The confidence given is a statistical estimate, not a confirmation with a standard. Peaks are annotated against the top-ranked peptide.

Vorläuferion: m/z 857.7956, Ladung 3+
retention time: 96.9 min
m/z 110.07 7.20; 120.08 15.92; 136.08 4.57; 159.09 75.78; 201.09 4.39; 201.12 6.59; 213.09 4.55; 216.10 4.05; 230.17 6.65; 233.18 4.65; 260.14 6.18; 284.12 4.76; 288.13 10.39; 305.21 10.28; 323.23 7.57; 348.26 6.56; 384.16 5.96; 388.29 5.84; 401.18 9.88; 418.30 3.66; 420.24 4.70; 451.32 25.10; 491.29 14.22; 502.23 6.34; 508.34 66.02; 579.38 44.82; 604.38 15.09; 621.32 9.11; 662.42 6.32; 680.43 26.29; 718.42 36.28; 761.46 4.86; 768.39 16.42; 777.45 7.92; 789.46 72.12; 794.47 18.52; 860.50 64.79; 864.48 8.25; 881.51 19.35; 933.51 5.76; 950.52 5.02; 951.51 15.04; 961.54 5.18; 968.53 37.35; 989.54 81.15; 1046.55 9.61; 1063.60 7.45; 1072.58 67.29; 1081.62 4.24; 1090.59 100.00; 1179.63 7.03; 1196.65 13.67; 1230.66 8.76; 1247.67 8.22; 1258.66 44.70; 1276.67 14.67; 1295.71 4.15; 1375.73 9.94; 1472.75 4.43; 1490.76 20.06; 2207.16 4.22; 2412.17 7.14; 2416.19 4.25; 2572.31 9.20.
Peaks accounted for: immonium W (159.09), AE internal (201.09), IS internal (201.12), NT internal (216.10), TW-CO internal (260.14), TW internal (288.13), intact tag (305.21), WVD internal (401.18), y1 (451.32), b1 (491.29), TWVD internal (502.23), y2 (508.34), y3 (579.38), b2 (604.38), y4-H2O (662.42), y4 (680.43), b3 (718.42), a4 (761.46), y5-NH3 (777.45), b4 (789.46), y5 (794.47), b5 (860.50), y6-NH3 (864.48), y6 (881.51), y7-H2O (950.52), y7-NH3 (951.51), a6 (961.54), y7 (968.53), b6 (989.54), y8-H2O (1063.60), b7-H2O (1072.58), y8 (1081.62), b7 (1090.59), y9-NH3 (1179.63), y9 (1196.65), b8-H2O (1258.66), b8 (1276.67), y10 (1295.71), b9 (1375.73), b10-H2O (1472.75), b10 (1490.76)
Candidate sequences:
* [TMTpro]-WLNAAETWVDISSNTAGK[TMTpro] [almost certain, 99%]
Theoretical neutral mass: 2570.3626 Da
Precursor error: +0.9 ppm
Explained intensity: 86%
Precursor neutral mass: 2570.365 Da
Specificity: one end was not made by the enzyme
Stretches of unproven order: none

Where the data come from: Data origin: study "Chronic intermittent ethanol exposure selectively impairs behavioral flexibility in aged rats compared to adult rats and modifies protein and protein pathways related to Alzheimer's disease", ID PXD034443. Species: Rattus norvegicus. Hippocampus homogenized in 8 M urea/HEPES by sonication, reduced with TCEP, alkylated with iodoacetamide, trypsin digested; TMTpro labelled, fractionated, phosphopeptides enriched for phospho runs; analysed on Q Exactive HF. The digesting enzyme was trypsin. Note that the instrument was Q Exactive HF.